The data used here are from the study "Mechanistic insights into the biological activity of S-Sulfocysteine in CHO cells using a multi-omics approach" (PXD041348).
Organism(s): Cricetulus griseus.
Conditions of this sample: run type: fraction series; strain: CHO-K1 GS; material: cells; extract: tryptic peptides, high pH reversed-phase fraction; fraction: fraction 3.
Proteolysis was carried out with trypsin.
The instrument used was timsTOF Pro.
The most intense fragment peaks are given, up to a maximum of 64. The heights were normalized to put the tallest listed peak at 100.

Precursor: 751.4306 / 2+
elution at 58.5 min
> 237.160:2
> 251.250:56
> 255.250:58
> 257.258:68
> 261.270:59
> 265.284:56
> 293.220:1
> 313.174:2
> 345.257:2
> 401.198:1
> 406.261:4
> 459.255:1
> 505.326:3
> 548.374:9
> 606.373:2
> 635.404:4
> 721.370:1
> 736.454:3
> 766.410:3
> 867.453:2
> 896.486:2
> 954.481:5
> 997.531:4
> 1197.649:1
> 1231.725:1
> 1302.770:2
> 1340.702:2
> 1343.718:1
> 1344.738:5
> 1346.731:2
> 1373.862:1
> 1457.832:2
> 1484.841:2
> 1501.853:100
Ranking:
1. [TMTpro]-TVTC[Carbamidomethyl]TSPK[TMTpro] 0.90
Share of listed intensity explained: 30%; Backbone bonds with an ion: 6 of 7; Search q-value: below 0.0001; Order not fixed by the main ion series: P7-K8
Peak assignments: 406.261 = b1 | 505.326 = b2 | 548.374 = y2 | 606.373 = b3 | 635.404 = y3 | 736.454 = y4 | 766.410 = b4 | 867.453 = b5 | 896.486 = y5 | 954.481 = b6 | 997.531 = y6 | 1501.853 = precursor